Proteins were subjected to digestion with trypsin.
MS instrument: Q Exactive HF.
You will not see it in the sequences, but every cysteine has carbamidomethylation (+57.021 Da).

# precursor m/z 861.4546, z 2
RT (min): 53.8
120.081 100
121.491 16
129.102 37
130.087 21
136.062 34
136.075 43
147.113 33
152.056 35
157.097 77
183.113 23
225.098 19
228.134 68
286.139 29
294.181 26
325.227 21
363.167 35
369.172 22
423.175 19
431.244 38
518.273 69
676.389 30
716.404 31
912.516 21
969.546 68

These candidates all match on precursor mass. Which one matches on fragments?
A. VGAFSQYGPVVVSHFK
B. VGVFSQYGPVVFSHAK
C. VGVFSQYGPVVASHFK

VGAFSQYGPVVVSHFK, option A.

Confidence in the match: 0.99
Matched peaks: Imm-F (120.081), a2 (129.102), y1-NH3 (130.087), Imm-Y (136.075), y1 (147.113), b2 (157.097), int. SH (225.098), b3 (228.134), y2 (294.181), int. FSQ (363.167), y3 (431.244), y4 (518.273), y6 (716.404), y8 (912.516), y9 (969.546)